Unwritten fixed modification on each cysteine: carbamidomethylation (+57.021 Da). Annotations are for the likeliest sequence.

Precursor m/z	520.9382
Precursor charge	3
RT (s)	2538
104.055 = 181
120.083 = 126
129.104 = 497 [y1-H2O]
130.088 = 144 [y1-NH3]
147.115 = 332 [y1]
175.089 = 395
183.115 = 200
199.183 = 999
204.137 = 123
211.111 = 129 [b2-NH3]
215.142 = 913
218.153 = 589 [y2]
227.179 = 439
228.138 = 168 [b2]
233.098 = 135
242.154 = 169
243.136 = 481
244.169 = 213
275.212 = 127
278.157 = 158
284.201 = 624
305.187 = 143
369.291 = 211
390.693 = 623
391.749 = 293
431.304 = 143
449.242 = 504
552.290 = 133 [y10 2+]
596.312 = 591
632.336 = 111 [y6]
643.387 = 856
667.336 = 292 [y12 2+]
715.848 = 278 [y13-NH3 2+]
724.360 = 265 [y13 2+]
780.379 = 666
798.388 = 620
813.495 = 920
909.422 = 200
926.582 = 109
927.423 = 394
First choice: LNTEDVEKEVADAK
Posterior probability: 90%
Chemical formula: C65H109N17O27
Calculated monoisotopic mass: 1559.7679 Da
Precursor mass error: +15.9 ppm
Matched intensity: 20%
Cleavages seen: 6 of 13
Observed mass: 1559.793 Da
Order taken from the database: T3-E4, D5-K8, E9-D12
Another precursor seems to contribute: LLGLPDGVKK (2+, m/z 520.34): b2 (227.179), y2 (275.212), b3 (284.201), y4 (431.304), y6 (643.387), y8 (813.495), y9 (926.582)

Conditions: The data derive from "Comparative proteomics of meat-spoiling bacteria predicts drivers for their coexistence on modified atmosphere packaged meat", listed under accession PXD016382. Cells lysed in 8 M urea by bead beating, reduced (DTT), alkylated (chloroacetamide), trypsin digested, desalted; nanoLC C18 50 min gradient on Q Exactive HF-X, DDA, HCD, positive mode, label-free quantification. Conditions of this sample: material: bacterial cells; medium: meat simulation medium; time: exponential growth phase. Protein digestion was performed with trypsin. Instrument and fragmentation method: Q Exactive HF-X, HCD.